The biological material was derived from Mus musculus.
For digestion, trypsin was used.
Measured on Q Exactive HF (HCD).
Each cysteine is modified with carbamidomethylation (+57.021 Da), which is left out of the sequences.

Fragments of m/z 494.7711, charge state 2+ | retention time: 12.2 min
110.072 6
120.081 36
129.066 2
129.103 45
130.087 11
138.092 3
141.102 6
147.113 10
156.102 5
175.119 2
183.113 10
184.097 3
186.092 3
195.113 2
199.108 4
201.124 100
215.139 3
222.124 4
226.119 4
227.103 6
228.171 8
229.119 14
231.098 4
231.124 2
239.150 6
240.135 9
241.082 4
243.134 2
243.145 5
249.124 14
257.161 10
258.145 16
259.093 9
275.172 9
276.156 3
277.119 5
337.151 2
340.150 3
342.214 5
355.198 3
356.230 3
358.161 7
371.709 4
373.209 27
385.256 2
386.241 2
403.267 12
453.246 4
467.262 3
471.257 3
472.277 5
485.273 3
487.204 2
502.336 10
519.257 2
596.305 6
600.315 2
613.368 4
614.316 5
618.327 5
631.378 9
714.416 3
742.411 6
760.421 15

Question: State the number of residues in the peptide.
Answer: It has 8 residues.

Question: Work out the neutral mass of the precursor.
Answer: From (m/z − 1.00728) × 2 we get 987.528 Da.

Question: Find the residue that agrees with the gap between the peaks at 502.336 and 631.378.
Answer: The peaks are 129.042 apart, matching glutamate (E) with residue mass 129.043.

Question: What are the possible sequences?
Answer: DLEEVKQK, 0.99

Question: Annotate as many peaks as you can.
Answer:
y1: 147.113
y2: 275.172
y3: 403.267
y4: 502.336
y5: 631.378
y6: 760.421
b2: 229.119
b3: 358.161
b4: 487.204
y1-18: 129.103
y1-17: 130.087
y2-18: 257.161
y2-17: 258.145
y3-18: 385.256
y3-17: 386.241
y5-18: 613.368
y6-18: 742.411
y6-18^2: 371.709
b3-18: 340.150
a2: 201.124
internal LE-28: 215.139
internal VK: 228.171
internal EE-28: 231.098
internal EE-18: 241.082
internal LE: 243.134
internal EE: 259.093
internal VKQ: 356.230
internal EVKQ: 485.273

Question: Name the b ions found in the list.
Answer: b2, b3 and b4.

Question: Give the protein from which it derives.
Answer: Apolipoprotein A-I (Apoa1, Q00623), residues 112 to 119 (not unique: other genes encoding it, 1).